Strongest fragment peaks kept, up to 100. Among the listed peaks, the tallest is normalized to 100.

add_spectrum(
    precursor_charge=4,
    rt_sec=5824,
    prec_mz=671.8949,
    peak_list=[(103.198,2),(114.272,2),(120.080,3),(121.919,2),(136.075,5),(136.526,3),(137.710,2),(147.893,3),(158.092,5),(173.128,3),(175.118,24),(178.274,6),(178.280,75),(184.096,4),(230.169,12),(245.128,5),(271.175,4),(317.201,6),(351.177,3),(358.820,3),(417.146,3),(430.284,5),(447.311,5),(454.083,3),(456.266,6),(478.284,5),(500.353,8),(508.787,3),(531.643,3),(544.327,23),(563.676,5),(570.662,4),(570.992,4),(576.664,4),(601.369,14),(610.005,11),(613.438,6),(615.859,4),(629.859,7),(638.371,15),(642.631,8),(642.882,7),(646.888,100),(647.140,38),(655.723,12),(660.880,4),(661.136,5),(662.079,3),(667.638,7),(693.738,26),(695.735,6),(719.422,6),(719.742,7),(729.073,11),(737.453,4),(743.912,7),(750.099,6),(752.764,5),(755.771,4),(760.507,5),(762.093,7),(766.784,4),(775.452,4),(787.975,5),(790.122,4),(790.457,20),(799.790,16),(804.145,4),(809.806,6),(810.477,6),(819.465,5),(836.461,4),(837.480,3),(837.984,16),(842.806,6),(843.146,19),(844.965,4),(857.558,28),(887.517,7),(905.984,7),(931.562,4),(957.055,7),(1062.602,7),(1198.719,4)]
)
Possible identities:
1) (+229.16)-SLNPNRVTFK(+100.02)ANRPFLVLIR (likely, 70%)
Peaks accounted for: 175.118 y1 | 500.353 y4 | 613.438 y5 | 760.507 y6 | 857.558 y7 | 837.984 y13++ | 887.517 y14++ | 790.122 y19+++ | 317.201 b1 | 430.284 b2 | 544.327 b3 | 456.266 b6++ | 629.859 b9++ | 743.912 b10++ | 610.005 b13+++ | 729.073 b16+++ | 762.093 b17+++ | 799.790 b18+++ | 837.480 b19+++ | 158.092 y1-NH3 | 271.175 y2-NH3 | 957.055 y15-NH3++ | 1062.602 y17-NH3++ | 905.984 b13-NH3++ | 667.638 prec-NH3++++ | 120.080 imm F | 230.169 cleaved tag

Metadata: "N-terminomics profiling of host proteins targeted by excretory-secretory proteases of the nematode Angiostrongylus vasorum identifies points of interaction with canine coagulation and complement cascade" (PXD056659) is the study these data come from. Species in the dataset: Canis lupus familiaris and Angiostrongylus vasorum. The study asks which canine blood proteins are cleaved by excretory/secretory proteins (ESP, containing proteases) of the nematode Angiostrongylus vasorum. Plasma and serum from 5 healthy dogs were incubated with ESP or PBS. N-terminal peptides were enriched by TAILS with TMT10plex labelling, so each run holds all 10 samples of one material, injected in technical triplicate. Digestion protease: trypsin. Fragmentation was carried out by HCD, with Orbitrap Fusion Lumos as the instrument.